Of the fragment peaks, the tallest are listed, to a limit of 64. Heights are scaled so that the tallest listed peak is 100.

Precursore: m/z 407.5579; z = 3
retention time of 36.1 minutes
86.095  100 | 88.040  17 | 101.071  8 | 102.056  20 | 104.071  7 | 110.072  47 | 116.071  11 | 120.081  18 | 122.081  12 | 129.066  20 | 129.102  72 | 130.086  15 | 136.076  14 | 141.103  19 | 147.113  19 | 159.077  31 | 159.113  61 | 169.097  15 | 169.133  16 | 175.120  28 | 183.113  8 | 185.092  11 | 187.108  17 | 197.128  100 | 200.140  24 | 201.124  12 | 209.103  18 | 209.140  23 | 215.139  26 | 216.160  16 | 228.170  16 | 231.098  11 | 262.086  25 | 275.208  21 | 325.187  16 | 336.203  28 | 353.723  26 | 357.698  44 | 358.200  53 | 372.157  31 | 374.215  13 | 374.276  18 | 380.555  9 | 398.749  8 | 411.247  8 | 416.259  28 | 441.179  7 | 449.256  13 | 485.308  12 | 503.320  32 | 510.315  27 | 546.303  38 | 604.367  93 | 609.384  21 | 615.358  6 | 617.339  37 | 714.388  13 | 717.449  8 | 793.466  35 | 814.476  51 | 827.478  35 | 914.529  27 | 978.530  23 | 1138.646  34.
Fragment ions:
y1 147.113
y2 275.208
y3 374.276
y4 503.320
y5 604.367
y6 717.449
y8 978.530
y1-H2O 129.102
y1-NH3 130.086
y4-H2O 485.308
y7-NH3 814.476
y8-CH4SO 914.529
b3-H2O 372.157
a1 102.056
a2 215.139
imm(L/I) 86.095
Best match: EIM(+15.99)NITEVKK
Confidence in the match: confident, 99%
PTMs: oxidation on M3 | Monoisotopic mass: 1219.6482 Da | Bond coverage: 7 of 9 | Organism: Homo sapiens | Order taken from the database: E1-I2, M3-N4

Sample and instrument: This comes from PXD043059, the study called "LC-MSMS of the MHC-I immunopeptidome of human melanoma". The analysed material came from Homo sapiens. Measurement was carried out with no protease digestion. MS instrument: orbitrap.